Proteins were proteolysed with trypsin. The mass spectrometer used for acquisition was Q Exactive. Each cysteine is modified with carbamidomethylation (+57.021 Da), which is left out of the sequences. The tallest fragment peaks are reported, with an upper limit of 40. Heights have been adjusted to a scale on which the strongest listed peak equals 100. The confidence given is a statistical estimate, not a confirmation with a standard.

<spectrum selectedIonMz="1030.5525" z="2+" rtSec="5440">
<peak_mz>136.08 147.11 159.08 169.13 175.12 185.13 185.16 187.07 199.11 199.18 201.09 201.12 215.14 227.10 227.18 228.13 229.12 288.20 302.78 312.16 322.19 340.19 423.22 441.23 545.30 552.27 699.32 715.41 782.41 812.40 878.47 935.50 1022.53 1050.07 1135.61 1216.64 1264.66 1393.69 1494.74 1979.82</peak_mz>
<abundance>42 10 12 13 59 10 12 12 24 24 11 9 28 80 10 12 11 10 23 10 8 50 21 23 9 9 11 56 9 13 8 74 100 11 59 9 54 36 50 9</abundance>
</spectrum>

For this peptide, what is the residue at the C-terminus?
It is arginine (R).

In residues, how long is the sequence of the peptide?
18 amino acid residues.

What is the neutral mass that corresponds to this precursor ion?
Using (m/z − 1.00728) × 2, the mass is 2059.090 Da.

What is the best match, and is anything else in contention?
1. ILPELTEELSGYGLEQLR 0.99

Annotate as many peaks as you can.
1022.53 y9
227.10 int. PE
935.50 y8
175.12 y1
1135.61 y10
715.41 y6
1264.66 y11
340.19 int. LPE
1494.74 y13
136.08 immonium Y
1393.69 y12
215.14 int. LT
199.18 a2
199.11 int. PE-CO
441.23 int. PELT
699.32 int. PELTEE
288.20 y2
227.18 b2
201.12 int. LS
545.30 y4
878.47 y7

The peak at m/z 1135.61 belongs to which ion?
That's y10 at m/z 1135.61, in other words the last 10 residues (LSGYGLEQLR), charge 1+.

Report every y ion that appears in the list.
y1, y2, y4, y6, y7, y8, y9, y10, y11, y12 and y13.

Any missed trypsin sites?
No missed cleavages.